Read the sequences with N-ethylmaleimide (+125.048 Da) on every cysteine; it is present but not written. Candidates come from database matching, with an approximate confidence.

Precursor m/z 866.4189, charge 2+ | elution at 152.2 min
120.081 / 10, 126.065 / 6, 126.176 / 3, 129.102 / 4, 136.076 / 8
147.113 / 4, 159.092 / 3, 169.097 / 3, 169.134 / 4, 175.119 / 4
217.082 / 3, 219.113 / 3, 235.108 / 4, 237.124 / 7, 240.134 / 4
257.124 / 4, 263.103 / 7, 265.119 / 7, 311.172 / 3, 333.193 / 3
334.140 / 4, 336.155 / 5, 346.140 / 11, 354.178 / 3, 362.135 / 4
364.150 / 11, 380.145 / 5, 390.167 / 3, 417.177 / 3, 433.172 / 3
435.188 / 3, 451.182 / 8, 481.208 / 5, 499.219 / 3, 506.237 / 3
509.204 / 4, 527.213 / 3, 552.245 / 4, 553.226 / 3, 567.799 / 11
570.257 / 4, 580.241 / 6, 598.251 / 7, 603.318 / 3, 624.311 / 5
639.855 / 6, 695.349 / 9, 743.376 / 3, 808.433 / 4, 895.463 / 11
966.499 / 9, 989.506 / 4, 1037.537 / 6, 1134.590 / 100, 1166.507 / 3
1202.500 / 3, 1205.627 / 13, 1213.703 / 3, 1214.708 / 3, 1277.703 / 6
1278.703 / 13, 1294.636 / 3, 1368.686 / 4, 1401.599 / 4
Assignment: FDTYAPAASIASQSFR, probability 0.99
Elemental formula: C78H114N20O25
Precursor mass error: -1.8 ppm
Bond coverage: 11 of 15
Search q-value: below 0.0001
From protein: E3 ubiquitin-protein ligase listerin (Ltn1, Q9VW09)
Position in protein: 162-177
Order not shown by the fragments: F1-D2, S12-F15
Labelled peaks:
120.081 / 10 <imm F>, 126.065 / 6 <unassigned>, 126.176 / 3 <unassigned>, 129.102 / 4 <unassigned>, 136.076 / 8 <imm Y>
147.113 / 4 <unassigned>, 159.092 / 3 <unassigned>, 169.097 / 3 <internal AP>, 169.134 / 4 <unassigned>, 175.119 / 4 <y1>
217.082 / 3 <internal DT>, 219.113 / 3 <unassigned>, 235.108 / 4 <a2>, 237.124 / 7 <internal TY-CO>, 240.134 / 4 <internal APA>
257.124 / 4 <unassigned>, 263.103 / 7 <b2>, 265.119 / 7 <internal TY>, 311.172 / 3 <internal APAA>, 333.193 / 3 <unassigned>
334.140 / 4 <unassigned>, 336.155 / 5 <a3>, 346.140 / 11 <b3-H2O>, 354.178 / 3 <unassigned>, 362.135 / 4 <internal DTY-H2O>
364.150 / 11 <b3>, 380.145 / 5 <internal DTY>, 390.167 / 3 <unassigned>, 417.177 / 3 <unassigned>, 433.172 / 3 <unassigned>
435.188 / 3 <unassigned>, 451.182 / 8 <internal DTYA>, 481.208 / 5 <unassigned>, 499.219 / 3 <a4>, 506.237 / 3 <unassigned>
509.204 / 4 <b4-H2O>, 527.213 / 3 <b4>, 552.245 / 4 <unassigned>, 553.226 / 3 <unassigned>, 567.799 / 11 <y11²⁺>
570.257 / 4 <a5>, 580.241 / 6 <b5-H2O>, 598.251 / 7 <b5>, 603.318 / 3 <y12²⁺>, 624.311 / 5 <y5>
639.855 / 6 <unassigned>, 695.349 / 9 <y6>, 743.376 / 3 <unassigned>, 808.433 / 4 <y7>, 895.463 / 11 <y8>
966.499 / 9 <y9>, 989.506 / 4 <unassigned>, 1037.537 / 6 <y10>, 1134.590 / 100 <y11>, 1166.507 / 3 <unassigned>
1202.500 / 3 <unassigned>, 1205.627 / 13 <y12>, 1213.703 / 3 <unassigned>, 1214.708 / 3 <unassigned>, 1277.703 / 6 <unassigned>
1278.703 / 13 <unassigned>, 1294.636 / 3 <unassigned>, 1368.686 / 4 <y13>, 1401.599 / 4 <unassigned>
Probable co-eluting peptide: SRFDALALDGTFYQK/2 at m/z 866.44, with y1 147.113, b4 506.237, y6 743.376, b9 989.506, b12 1294.636

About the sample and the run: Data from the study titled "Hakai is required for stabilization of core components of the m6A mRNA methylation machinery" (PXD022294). The sample comes from Drosophila melanogaster. Recorded for this sample: strain: S2R+; material: cells; genotype: control knockdown (lacZ dsRNA). Digestion was done with trypsin. Fragment spectra were generated by HCD and measured on Q Exactive Plus.